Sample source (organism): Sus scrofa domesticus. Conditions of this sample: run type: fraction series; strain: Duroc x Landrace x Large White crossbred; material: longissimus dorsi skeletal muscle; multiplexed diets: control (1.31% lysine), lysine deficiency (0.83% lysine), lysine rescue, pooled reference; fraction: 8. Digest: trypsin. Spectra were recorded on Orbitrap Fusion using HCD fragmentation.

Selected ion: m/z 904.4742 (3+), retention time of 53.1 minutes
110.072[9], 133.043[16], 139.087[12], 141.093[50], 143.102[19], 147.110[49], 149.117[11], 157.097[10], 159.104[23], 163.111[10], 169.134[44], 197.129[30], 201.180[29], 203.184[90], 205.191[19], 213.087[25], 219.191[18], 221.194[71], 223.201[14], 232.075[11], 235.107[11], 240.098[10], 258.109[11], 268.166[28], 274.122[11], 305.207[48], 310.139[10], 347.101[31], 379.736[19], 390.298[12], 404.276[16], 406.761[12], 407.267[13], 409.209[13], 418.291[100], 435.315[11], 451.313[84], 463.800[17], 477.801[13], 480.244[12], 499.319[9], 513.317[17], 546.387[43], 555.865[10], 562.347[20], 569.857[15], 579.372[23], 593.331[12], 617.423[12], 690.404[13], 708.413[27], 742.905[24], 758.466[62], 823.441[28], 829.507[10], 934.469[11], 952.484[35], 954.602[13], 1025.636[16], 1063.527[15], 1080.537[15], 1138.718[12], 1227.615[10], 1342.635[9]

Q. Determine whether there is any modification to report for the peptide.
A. Reportable modification: yes; an iTRAQ 8-plex tag on K2, carbamidomethylation on C9 and an iTRAQ 8-plex tag on K18.

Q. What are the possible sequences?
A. LK[iTRAQ8plex]PDPVALC[Carbamidomethyl]ADFQEDEQK[iTRAQ8plex], 99%

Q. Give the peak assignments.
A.
- Imm-C(cam), 133.043
- internal PVA, 268.166
- internal PDP, 310.139
- internal C[Carbamidomethyl]AD, 347.101
- b4^2+, 379.736
- internal PDPV, 409.209
- y1, 451.313
- b6^2+, 477.801
- internal PDPVA, 480.244
- b7^2+, 513.317
- b2, 546.387
- y2-17, 562.347
- b8^2+, 569.857
- y2, 579.372
- y3-18, 690.404
- y3, 708.413
- b11^2+, 742.905
- b4, 758.466
- y4, 823.441
- y5-18, 934.469
- y5, 952.484
- b6, 954.602
- b7, 1025.636
- y6-17, 1063.527
- y6, 1080.537
- b8, 1138.718
- y7, 1227.615
- y8, 1342.635

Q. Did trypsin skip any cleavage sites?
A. None were missed.